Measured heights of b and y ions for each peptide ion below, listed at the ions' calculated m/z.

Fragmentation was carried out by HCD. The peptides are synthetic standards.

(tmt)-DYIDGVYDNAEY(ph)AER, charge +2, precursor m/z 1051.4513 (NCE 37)
175.1190|65 (y1)
304.1616|8 (y2)
345.1971|98 (b1)
375.1987|9 (y3)
508.2605|67 (b2)
618.2283|15 (y4)
621.3445|36 (b3)
736.3715|100 (b4)
747.2709|6 (y5)
793.3929|40 (b5)
818.3080|11 (y6)
892.4614|36 (b6)
932.3510|58 (y7)
1047.3779|9 (y8)
1055.5247|7 (b7)
1170.5516|29 (b8)
1210.4413|16 (y9)
1284.5946|6 (b9)
1366.5311|46 (y11)
1481.5581|10 (y12)
1757.7054|7 (y14)

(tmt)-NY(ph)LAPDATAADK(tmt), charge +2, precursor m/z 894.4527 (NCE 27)
344.2131|11 (b1)
376.2757|100 (y1)
491.3027|16 (y2)
562.3398|11 (y3)
587.2428|15 (b2)
633.3769|13 (y4)
700.3268|26 (b3)
734.4246|10 (y5)
771.3640|84 (b4)
805.4617|60 (y6)
920.4886|3 (y7)
983.4437|48 (b6)
1017.5414|67 (y8)
1054.4808|7 (b7)
1088.5785|20 (y9)
1155.5284|3 (b8)
1201.6626|9 (y10)
1226.5656|2 (b9)
1297.6027|5 (b10)
1412.6296|33 (b11)
1444.6923|5 (y11)

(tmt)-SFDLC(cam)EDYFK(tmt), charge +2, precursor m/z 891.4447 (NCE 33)
317.2022|27 (b1)
376.2757|43 (y1)
464.2707|13 (b2)
523.3442|27 (y2)
579.2976|100 (b3)
686.4075|67 (y3)
692.3817|21 (b4)
801.4344|17 (y4)
852.4123|12 (b5)
930.4770|10 (y5)
981.4549|11 (b6)
1090.5077|14 (y6)
1096.4818|44 (b7)
1203.5917|23 (y7)
1259.5452|10 (b8)
1318.6187|6 (y8)
1406.6135|5 (b9)
1465.6871|4 (y9)

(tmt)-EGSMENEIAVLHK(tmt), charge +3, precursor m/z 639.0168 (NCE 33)
257.1710|48 (y2 2+)
313.7130|19 (y3 2+)
359.2128|5 (b1)
363.2472|7 (y4 2+)
376.2757|64 (y1)
398.7657|12 (y5 2+)
455.3078|5 (y6 2+)
503.2663|9 (b3)
513.3347|100 (y2)
626.4187|61 (y3)
634.3068|23 (b4)
725.4871|25 (y4)
763.3494|42 (b5)
796.5242|39 (y5)
877.3923|31 (b6)
909.6083|6 (y6)
1006.4349|93 (b7)
1119.5189|16 (b8)
1190.5560|27 (b9)
1289.6245|10 (b10)
1402.7085|5 (b11)

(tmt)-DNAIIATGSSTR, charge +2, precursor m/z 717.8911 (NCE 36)
175.1190|59 (y1)
276.1666|10 (y2)
345.1971|100 (b1)
363.1987|5 (y3)
450.2307|3 (y4)
459.2401|35 (b2)
507.2521|12 (y5)
530.2772|74 (b3)
608.2998|16 (y6)
643.3613|99 (b4)
679.3369|36 (y7)
756.4453|57 (b5)
792.4210|42 (y8)
827.4824|30 (b6)
905.5051|21 (y9)
928.5301|11 (b7)
976.5422|16 (y10)
985.5516|6 (b8)
1072.5836|8 (b9)
1090.5851|52 (y11)
1159.6156|4 (b10)
1260.6633|6 (b11)

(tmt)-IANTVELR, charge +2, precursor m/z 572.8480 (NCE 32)
175.1190|44 (y1)
288.2030|73 (y2)
343.2543|20 (b1)
414.2914|8 (b2)
516.3140|3 (y4)
528.3343|12 (b3)
629.3820|28 (b4)
728.4504|31 (b5)
731.4046|10 (y6)
802.4418|45 (y7)
857.4930|100 (b6)
970.5771|26 (b7)

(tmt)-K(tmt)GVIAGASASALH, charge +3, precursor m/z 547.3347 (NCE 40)
156.0768|100 (y1)
269.1608|8 (y2)
294.2177|2 (b1 2+)
322.7284|3 (b2 2+)
340.1979|2 (y3)
372.2626|12 (b3 2+)
428.8047|13 (b4 2+)
464.3232|12 (b5 2+)
492.8340|26 (b6 2+)
528.3525|33 (b7 2+)
571.8685|46 (b8 2+)
587.4281|2 (b1)
607.3871|21 (b9 2+)
644.4496|1 (b2)
650.9031|19 (b10 2+)
686.4216|2 (b11 2+)
743.5180|3 (b3)
856.6021|3 (b4)
927.6392|2 (b5)
984.6606|2 (b6)
1055.6978|2 (b7)
1142.7297|1 (b8)
1300.7990|1 (b10)

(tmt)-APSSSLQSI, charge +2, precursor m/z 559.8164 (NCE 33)
132.1019|18 (y1)
219.1339|45 (y2)
301.2073|16 (b1)
347.1925|6 (y3)
485.2921|9 (b3)
572.3242|15 (b4)
659.3562|100 (b5)
772.4402|71 (b6)
900.4988|47 (b7)
987.5308|4 (b8)

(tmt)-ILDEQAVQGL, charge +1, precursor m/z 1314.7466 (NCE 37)
132.1019|1 (y1)
317.1819|1 (y3)
343.2543|60 (b1)
456.3383|27 (b2)
571.3653|100 (b3)
700.4079|50 (b4)
828.4664|83 (b5)
899.5035|58 (b6)
998.5720|13 (b7)
1126.6306|4 (b8)
1183.6520|1 (b9)